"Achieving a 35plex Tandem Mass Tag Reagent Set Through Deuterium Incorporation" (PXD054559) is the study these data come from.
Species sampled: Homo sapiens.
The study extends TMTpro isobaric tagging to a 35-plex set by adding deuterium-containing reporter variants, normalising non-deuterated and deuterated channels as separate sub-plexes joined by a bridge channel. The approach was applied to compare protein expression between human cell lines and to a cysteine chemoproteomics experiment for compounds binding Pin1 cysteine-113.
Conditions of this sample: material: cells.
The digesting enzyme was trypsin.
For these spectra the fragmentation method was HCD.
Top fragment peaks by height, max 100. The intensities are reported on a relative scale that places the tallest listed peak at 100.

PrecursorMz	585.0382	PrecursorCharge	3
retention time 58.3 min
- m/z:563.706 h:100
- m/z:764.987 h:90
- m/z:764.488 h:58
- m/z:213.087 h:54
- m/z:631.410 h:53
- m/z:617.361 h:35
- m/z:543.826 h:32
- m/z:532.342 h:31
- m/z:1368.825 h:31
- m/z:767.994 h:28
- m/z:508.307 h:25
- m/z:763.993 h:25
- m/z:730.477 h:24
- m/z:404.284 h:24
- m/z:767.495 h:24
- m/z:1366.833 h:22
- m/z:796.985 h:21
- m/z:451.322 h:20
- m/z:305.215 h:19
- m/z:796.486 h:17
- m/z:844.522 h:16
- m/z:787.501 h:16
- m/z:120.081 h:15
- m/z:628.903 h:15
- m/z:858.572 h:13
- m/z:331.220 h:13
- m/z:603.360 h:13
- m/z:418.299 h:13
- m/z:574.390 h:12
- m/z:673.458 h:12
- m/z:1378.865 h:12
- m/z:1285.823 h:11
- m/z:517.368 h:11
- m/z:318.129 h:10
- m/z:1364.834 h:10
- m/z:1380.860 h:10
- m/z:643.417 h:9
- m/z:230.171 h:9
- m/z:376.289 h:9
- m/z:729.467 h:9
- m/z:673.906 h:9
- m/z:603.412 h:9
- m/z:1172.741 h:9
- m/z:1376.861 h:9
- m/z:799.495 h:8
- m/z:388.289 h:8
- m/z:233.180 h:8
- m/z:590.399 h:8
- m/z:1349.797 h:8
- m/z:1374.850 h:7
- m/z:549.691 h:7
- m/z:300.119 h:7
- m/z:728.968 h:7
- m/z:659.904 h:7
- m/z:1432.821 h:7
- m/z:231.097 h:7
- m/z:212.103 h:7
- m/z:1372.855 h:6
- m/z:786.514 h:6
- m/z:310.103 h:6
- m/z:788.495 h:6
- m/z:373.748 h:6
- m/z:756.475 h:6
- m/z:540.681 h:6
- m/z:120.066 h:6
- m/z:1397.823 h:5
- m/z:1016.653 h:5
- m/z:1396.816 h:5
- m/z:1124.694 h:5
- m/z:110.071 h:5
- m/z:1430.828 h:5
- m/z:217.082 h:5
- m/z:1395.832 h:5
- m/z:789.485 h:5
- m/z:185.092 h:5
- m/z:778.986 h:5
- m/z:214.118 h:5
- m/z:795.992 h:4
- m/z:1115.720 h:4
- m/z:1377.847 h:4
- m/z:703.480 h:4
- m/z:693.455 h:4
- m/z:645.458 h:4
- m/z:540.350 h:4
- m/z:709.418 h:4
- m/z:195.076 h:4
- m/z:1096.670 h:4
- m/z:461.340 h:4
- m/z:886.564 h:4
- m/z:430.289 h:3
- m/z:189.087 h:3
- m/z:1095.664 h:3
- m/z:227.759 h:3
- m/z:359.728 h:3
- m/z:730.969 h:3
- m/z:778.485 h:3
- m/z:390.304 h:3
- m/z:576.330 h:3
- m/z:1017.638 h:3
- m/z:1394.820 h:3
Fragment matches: y1 +K[TMTpro] at 451.322 | b1 +[TMTpro]-V at 404.284 | b2 +L at 517.368 | b3 +G at 574.390 | b4 +V at 673.458 | b5 +N at 787.501 | b6 +V at 886.564 | y2-NH3 at 590.399 | y3-NH3 at 703.480 | y6-CH4SO at 1016.653 | y7-CH4SO at 1115.720 | y8-CH4SO at 1172.741 | y9-CH4SO at 1285.823 | a1 at 376.289 | a4 at 645.458 | a6 at 858.572 | precursor-CH4SO+++ at 563.706 | tag ion at 305.215
Putative peptide: [TMTpro]-VLGVNVM[Oxidation]LRK[TMTpro] (high)
Mods: a TMTpro tag on the N-terminus, oxidation on M7 and a TMTpro tag on K10
Monoisotopic mass: 1752.0941 Da
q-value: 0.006
From protein: Cellular retinoic acid-binding protein 2 (CRABP2, P29373)
Residues: 22-31
Taxon: Homo sapiens
Neutral mass: 1752.093 Da